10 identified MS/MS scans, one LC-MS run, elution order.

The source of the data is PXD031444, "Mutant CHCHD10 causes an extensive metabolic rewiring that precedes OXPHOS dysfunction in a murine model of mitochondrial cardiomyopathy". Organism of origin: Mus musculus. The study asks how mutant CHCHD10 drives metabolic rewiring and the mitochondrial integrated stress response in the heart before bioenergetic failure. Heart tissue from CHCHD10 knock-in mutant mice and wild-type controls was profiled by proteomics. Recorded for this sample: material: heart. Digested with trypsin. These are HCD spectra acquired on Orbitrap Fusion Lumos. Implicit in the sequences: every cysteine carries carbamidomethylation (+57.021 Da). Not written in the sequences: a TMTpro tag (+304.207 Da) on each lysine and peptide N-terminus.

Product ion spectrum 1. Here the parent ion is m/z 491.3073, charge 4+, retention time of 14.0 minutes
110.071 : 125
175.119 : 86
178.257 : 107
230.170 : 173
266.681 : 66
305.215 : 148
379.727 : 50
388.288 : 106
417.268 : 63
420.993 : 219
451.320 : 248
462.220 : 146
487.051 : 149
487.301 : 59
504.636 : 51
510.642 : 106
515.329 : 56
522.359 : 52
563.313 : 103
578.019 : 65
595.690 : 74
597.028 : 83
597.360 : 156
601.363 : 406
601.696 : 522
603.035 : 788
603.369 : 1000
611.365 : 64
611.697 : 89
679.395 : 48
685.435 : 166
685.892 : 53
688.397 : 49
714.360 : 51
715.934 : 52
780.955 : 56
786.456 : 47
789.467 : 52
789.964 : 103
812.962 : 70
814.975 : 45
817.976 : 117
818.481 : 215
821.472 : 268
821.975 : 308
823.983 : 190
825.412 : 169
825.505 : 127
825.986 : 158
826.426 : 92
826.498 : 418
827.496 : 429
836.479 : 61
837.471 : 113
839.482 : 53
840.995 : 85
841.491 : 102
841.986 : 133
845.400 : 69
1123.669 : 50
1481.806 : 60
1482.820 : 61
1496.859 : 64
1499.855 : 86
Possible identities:
1. ARPESKPHK	strong, 90%
Labelled peaks:
mz,ion
110.071,Imm-H
266.681,b2(2+)
305.215,tag ion
379.727,b4(2+)
451.320,y1
487.051,precursor-17(4+)
487.301,precursor-17(4+)+i
504.636,b8(3+)
515.329,b2-17
685.435,y3
715.934,y7(2+)

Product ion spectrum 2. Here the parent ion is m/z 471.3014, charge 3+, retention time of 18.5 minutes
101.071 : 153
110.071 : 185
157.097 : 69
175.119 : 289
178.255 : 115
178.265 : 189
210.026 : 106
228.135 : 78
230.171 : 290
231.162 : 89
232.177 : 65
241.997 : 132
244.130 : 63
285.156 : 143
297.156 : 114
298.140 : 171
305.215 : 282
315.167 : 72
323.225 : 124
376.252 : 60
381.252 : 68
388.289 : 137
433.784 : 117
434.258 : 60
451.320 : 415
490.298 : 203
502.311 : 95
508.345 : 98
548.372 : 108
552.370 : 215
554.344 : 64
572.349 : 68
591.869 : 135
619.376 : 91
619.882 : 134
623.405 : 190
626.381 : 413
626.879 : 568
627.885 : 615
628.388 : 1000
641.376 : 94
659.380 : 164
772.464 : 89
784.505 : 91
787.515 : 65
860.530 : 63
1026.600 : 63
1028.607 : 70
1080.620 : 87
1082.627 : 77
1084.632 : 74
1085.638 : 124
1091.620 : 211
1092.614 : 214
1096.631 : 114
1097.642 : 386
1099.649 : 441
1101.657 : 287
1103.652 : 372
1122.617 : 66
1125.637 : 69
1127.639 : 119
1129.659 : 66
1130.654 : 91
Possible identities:
1. RQSLATK	strong, 90%
Labelled peaks:
mz,ion
101.071,Imm-Q
231.162,b1(2+)
305.215,tag ion
451.320,y1
552.370,y2
572.349,b2-17
623.405,y3
659.380,b3-17
772.464,b4-17
860.530,b5

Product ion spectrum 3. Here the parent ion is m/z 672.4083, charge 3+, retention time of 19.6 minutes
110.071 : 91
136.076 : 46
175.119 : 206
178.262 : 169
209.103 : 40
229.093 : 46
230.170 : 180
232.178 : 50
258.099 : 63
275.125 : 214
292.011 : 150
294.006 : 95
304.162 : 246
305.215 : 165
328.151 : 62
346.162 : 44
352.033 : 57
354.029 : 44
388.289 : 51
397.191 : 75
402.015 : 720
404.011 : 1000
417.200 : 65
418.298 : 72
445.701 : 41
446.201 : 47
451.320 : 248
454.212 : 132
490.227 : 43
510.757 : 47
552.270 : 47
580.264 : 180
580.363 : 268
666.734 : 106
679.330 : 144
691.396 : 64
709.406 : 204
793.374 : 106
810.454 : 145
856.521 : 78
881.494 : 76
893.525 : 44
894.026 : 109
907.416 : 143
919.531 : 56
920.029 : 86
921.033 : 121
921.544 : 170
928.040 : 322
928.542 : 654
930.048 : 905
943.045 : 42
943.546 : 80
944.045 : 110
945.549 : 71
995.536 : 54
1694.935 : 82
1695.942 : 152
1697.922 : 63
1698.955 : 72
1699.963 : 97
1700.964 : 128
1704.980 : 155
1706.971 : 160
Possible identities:
1. IKENKGEER	strong, 90%
Labelled peaks:
mz,ion
175.119,y1
304.162,y2
305.215,tag ion
418.298,b1
490.227,y4
666.734,precursor-17(3+)
856.521,b7(2+)

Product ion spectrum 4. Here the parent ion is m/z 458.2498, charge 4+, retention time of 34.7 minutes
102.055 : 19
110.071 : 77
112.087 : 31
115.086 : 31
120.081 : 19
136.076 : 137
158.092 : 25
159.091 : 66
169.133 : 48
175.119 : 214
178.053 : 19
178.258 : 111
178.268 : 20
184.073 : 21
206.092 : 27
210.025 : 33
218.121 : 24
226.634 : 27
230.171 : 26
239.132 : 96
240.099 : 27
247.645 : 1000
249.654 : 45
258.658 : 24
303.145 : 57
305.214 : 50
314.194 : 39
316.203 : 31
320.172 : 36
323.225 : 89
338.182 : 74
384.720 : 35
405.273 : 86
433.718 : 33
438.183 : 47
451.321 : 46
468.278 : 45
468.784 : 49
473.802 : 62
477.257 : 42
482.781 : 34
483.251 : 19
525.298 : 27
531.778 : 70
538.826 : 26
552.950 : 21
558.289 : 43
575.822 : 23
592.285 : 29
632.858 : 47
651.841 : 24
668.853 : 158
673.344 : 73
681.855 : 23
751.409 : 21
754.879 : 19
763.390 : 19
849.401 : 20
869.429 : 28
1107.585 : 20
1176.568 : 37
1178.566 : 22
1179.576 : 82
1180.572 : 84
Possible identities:
1. YGSRPVWADYRR	very strong, 99%
Labelled peaks:
mz,ion
112.087,Imm-R-17
136.076,Imm-Y
158.092,y1-17
159.091,Imm-W
175.119,y1
239.132,y3-17(2+)
247.645,y3(2+)
305.214,tag ion
314.194,y2-17
320.172,internal-YR
384.720,b4(2+)
433.718,y6(2+)
468.278,b1
477.257,y3-17
482.781,b6(2+)
483.251,y7(2+)
525.298,b2
531.778,y8(2+)
575.822,b7(2+)
592.285,y4-17
668.853,b9(2+)
673.344,y11-17(2+)
681.855,y11(2+)
751.409,b4-17
849.401,y6-17

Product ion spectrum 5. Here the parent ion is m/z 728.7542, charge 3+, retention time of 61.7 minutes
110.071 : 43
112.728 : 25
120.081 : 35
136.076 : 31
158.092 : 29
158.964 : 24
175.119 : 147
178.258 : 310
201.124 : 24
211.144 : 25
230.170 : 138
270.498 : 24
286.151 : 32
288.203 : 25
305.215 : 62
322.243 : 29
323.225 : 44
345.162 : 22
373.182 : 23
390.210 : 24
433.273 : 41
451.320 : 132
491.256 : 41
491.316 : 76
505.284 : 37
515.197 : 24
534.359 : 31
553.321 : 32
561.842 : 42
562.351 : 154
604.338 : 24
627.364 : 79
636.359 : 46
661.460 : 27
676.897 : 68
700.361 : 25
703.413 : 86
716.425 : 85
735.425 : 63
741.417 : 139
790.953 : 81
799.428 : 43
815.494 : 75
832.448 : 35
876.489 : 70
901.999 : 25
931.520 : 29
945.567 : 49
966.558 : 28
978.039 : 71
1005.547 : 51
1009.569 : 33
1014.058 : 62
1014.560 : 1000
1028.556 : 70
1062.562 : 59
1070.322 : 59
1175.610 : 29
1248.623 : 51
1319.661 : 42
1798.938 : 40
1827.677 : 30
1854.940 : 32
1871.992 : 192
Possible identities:
1. QKAGEMVEVLTSQR	strong, 90%
Labelled peaks:
mz,ion
158.092,y1-17
175.119,y1
286.151,y2-17
305.215,tag ion
373.182,y3-17
390.210,y3
433.273,b1
491.256,y4
561.842,b5(2+)
604.338,y5
627.364,b6(2+)
676.897,b7(2+)
703.413,y6
741.417,b8(2+)
790.953,b9(2+)
832.448,y7
876.489,y13(2+)
931.520,y8
1062.562,y9
1248.623,y11
1319.661,y12

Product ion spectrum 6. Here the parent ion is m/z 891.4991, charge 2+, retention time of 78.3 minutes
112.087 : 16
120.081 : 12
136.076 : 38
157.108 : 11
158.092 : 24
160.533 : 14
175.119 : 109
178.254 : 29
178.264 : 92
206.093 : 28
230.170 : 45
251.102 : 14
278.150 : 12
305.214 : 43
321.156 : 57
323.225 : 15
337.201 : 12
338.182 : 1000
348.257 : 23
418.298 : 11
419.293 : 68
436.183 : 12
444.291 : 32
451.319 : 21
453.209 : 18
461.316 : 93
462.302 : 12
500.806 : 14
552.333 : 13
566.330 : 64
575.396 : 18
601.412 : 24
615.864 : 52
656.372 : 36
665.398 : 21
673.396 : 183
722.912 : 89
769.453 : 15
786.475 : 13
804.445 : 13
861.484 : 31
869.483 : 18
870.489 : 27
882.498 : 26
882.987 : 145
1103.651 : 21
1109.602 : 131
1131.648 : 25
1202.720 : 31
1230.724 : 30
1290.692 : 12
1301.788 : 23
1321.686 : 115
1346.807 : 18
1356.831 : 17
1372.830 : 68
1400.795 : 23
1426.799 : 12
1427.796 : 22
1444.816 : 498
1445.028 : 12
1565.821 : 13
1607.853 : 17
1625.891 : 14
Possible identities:
1. RPDLLTMVVDYR	very strong, 99%
Labelled peaks:
mz,ion
112.087,Imm-R-17
136.076,Imm-Y
157.108,y1-18
158.092,y1-17
175.119,y1
305.214,tag ion
321.156,y2-17
338.182,y2
436.183,y3-17
453.209,y3
461.316,b1
500.806,b6(2+)
566.330,b7(2+)
615.864,b8(2+)
656.372,b3-17
665.398,b9(2+)
673.396,b3
722.912,b10(2+)
769.453,b4-17
786.475,b4
804.445,b11(2+)
882.498,precursor-18(2+)
882.987,precursor-17(2+)
1103.651,a7
1109.602,y9
1131.648,b7
1202.720,a8
1230.724,b8
1321.686,y11
1426.799,b10-18
1427.796,b10-17
1444.816,b10

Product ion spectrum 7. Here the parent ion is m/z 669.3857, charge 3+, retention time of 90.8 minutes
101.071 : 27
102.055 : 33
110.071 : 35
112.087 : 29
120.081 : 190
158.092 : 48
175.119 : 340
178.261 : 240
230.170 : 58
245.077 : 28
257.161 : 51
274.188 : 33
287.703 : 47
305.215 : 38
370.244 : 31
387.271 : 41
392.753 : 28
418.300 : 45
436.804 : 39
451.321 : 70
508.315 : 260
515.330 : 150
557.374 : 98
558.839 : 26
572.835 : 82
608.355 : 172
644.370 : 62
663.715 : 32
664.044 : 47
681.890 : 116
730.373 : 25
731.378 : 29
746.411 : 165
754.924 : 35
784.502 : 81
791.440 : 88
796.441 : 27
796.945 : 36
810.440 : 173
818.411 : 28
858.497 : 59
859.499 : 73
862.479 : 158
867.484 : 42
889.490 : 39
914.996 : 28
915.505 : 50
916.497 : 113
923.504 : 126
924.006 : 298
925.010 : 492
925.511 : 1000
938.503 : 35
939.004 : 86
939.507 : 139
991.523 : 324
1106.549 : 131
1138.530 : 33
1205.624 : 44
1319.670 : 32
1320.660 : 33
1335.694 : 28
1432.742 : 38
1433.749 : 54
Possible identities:
1. LRLNVDEAFEQLVR	very strong, 99%
Labelled peaks:
mz,ion
101.071,Imm-Q
102.055,Imm-E
112.087,Imm-R-17
120.081,Imm-F
158.092,y1-17
175.119,y1
245.077,internal-DE
257.161,y2-17
274.188,y2
287.703,b2(2+)
305.215,tag ion
370.244,y3-17
387.271,y3
392.753,b4-17(2+)
418.300,b1
508.315,b6(2+)
515.330,y4
557.374,b2-17
572.835,b7(2+)
608.355,b8(2+)
644.370,y5
663.715,precursor-17(3+)
664.044,precursor-17(3+)+i
681.890,b9(2+)
746.411,b10(2+)
784.502,b4-17
791.440,y6
810.440,b11(2+)
862.479,y7
991.523,y8
1106.549,y9
1205.624,y10
1319.670,y11
1432.742,y12
1433.749,y12+i

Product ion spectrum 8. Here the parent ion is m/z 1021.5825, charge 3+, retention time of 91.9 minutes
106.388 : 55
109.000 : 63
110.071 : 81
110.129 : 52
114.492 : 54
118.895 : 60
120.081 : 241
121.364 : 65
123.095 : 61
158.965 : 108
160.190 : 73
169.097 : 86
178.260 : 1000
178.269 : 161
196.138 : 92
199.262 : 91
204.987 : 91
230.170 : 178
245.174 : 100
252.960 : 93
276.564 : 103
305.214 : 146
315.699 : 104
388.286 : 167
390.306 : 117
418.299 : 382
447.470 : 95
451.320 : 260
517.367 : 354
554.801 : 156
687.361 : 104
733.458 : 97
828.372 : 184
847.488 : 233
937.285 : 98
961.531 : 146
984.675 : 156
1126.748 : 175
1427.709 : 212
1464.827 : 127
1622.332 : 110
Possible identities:
1. LVSQDNFGFDLPAVEAATKK	strong, 90%
Labelled peaks:
mz,ion
120.081,Imm-F
305.214,tag ion
390.306,a1
418.299,b1
451.320,y1
517.367,b2
847.488,b5
961.531,b6
984.675,y3
1126.748,y5
1427.709,b10

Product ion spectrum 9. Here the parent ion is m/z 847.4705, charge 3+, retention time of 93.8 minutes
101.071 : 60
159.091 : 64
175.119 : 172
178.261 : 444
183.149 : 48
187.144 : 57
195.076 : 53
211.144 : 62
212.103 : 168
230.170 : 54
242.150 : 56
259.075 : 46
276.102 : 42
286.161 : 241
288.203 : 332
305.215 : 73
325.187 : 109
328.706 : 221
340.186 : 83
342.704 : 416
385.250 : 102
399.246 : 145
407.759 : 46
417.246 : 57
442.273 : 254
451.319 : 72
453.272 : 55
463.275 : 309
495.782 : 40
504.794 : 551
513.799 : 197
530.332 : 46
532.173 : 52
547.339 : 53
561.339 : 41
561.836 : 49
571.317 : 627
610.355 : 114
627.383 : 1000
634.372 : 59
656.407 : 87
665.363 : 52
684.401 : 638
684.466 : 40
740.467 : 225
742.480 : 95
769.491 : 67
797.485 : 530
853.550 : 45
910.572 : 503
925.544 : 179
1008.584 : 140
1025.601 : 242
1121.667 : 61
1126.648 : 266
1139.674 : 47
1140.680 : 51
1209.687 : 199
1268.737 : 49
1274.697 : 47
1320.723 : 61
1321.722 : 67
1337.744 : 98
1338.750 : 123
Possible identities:
1. HEIIQTLQM[+15.9949]TDGLIPLEIR	strong, 90%
Labelled peaks:
mz,ion
101.071,Imm-Q
175.119,y1
183.149,internal-IP-28
211.144,internal-IP
242.150,internal-IQ
276.102,internal-QM[+15.9949]
286.161,b2(2+)
288.203,y2
305.215,tag ion
340.186,internal-PLE
342.704,b3(2+)
399.246,b4(2+)
417.246,y3
442.273,b1
453.272,internal-IPLE
463.275,b5(2+)
504.794,b6-18(2+)
513.799,b6(2+)
530.332,y4
561.339,b7-18(2+)
561.836,b7-18(2+)+i
571.317,b2
610.355,y5-17
627.383,y5
634.372,b8(2+)
656.407,a3
684.401,b3
740.467,y6
769.491,a4
797.485,b4
853.550,y7
910.572,y8
925.544,b5
1008.584,b6-18
1025.601,y9
1121.667,b7-18
1126.648,y10
1139.674,b7
1140.680,b7+i
1209.687,y11-64
1337.744,y12-64
1338.750,y12-64+i

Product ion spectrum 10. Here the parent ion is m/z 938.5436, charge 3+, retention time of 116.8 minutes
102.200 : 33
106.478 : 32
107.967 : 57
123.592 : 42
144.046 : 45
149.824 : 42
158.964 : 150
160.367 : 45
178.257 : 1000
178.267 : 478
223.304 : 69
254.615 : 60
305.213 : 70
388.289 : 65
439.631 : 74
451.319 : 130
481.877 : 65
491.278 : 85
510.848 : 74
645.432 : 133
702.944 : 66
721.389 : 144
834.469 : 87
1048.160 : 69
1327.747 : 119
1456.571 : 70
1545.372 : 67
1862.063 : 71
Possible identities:
1. ADMVIEAVFEDLGVKHK	strong, 90%
Labelled peaks:
mz,ion
305.213,tag ion
451.319,y1
491.278,b2
510.848,y3(2+)
645.432,y6(2+)
702.944,y7(2+)
721.389,b4
834.469,b5